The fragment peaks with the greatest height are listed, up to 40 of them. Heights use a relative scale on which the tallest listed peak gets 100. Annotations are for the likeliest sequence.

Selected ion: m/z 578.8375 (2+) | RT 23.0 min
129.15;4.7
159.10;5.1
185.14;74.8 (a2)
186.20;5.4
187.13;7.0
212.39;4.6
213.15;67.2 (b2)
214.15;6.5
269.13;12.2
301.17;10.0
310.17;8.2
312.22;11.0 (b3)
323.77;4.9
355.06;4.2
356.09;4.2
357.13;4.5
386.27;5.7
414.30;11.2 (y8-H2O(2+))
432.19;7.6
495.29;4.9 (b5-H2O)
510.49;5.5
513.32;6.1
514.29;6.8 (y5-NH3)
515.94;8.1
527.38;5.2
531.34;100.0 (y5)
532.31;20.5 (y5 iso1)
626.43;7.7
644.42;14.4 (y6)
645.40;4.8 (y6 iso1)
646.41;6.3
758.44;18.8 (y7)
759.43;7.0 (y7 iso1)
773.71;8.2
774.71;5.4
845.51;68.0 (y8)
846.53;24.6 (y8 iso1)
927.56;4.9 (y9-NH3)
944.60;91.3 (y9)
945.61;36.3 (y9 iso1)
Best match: VIVSNIPGTTR
Assignment confidence: 0.99
Calculated monoisotopic mass: 1155.6612 Da
Explained intensity: 79%
Cleavages seen: 5 of 10
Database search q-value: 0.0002
Protein match: GTPase Der (der, B8I442)
Neutral mass: 1155.660 Da
Order taken from the database: V1-I2, P7-R11

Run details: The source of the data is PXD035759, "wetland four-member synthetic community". Experimental condition: organism: Ruminiclostridium cellulolyticum + Desulfovibrio vulgaris + Methanospirillum hungatei + Methanosaeta concilii; strain: H10 + Hildenborough + JF-1 + GP6; material: cells (quad-culture cell pellet); medium: modified VM medium with 10 g/L cellulose. Digest: trypsin. Instrument: LTQ Orbitrap Elite, HCD. Fragments were measured at unit resolution, so match them within 0.5 m/z.